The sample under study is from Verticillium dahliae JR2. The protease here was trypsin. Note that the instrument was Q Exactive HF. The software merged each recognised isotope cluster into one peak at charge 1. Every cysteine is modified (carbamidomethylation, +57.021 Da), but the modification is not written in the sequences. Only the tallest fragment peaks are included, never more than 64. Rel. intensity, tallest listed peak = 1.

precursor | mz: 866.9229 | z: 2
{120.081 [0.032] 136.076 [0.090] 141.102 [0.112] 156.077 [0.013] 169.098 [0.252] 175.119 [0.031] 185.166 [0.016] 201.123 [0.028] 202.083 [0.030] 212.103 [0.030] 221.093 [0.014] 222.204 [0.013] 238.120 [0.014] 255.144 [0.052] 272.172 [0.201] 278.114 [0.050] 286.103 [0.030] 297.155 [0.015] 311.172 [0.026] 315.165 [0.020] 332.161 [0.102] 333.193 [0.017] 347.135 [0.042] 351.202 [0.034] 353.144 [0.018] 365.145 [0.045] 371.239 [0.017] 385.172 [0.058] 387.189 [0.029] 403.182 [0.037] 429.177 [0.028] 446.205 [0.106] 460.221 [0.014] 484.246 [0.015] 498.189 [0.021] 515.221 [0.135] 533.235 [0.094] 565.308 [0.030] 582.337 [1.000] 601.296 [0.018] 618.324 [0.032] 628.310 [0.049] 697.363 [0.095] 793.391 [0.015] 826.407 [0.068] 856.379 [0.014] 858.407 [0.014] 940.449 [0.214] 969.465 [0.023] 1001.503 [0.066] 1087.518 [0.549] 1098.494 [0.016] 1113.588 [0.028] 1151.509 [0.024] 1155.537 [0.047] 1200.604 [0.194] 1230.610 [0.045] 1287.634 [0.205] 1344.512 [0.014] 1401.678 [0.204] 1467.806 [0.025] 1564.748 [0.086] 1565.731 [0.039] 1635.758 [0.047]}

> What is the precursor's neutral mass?
Subtract 1.00728 from the m/z and multiply the result by 2: 1731.831 Da.

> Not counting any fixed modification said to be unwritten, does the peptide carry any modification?
No.

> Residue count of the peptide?
The peptide has 15 residues.

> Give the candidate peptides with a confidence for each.
PAYNSIFNEDPNVPR
Confidence in the match: 90%
Could also be: none

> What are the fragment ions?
[(175.12, "y1"), (272.17, "y2"), (371.24, "y3"), (582.34, "y5"), (697.36, "y6"), (826.41, "y7"), (940.45, "y8"), (1087.52, "y9"), (1200.60, "y10"), (1287.63, "y11"), (1401.68, "y12"), (1564.75, "y13"), (169.10, "b2"), (332.16, "b3"), (446.21, "b4"), (533.24, "b5"), (793.39, "b7"), (1151.51, "b10"), (255.14, "y2-NH3"), (565.31, "y5-NH3"), (429.18, "b4-NH3"), (515.22, "b5-H2O"), (628.31, "b6-H2O"), (141.10, "a2"), (858.41, "parent-NH3++"), (201.12, "internal SI"), (202.08, "internal NS"), (212.10, "internal PN"), (278.11, "internal YN"), (297.16, "internal NSI-H2O"), (311.17, "internal PNV"), (315.17, "internal NSI"), (347.14, "internal YNS-H2O"), (365.15, "internal YNS"), (120.08, "imm. F"), (136.08, "imm. Y")]

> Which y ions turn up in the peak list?
y1, y2, y3, y5, y6, y7, y8, y9, y10, y11, y12 and y13.